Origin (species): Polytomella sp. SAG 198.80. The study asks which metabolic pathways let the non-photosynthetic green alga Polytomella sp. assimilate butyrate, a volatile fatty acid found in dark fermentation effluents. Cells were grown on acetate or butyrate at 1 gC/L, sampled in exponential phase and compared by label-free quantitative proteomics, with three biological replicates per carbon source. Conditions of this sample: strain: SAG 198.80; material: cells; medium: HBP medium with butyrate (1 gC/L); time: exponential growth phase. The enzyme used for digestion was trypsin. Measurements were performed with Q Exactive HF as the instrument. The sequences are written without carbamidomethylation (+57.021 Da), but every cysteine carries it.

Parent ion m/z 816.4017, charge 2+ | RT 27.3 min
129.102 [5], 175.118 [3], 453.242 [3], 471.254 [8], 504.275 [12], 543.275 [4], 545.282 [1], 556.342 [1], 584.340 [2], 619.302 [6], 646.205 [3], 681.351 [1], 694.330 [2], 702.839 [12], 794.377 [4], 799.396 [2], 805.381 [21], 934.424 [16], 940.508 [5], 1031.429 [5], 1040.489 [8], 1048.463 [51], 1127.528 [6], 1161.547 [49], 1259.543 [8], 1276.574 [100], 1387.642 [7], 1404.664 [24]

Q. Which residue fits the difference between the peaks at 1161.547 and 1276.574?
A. Taking the difference yields 115.027, in agreement with aspartate (D), residue mass 115.027.

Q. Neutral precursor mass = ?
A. A neutral mass of 1630.789 Da follows from (m/z − 1.00728) × 2.

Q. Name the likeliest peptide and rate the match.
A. GGIKDINEWDTIDR
Chance of being right: 99%

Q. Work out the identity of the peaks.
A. y1 = 175.118; b5-H2O = 453.242; b5 = 471.254; y4 = 504.275; a6 = 556.342; b6 = 584.340; y5 = 619.302; b7-NH3 = 681.351; y11-NH3 2+ = 694.330; y11 2+ = 702.839; y6 = 805.381; y7 = 934.424; y8-NH3 = 1031.429; y8 = 1048.463; y9 = 1161.547; y10-NH3 = 1259.543; y10 = 1276.574; y11-NH3 = 1387.642; y11 = 1404.664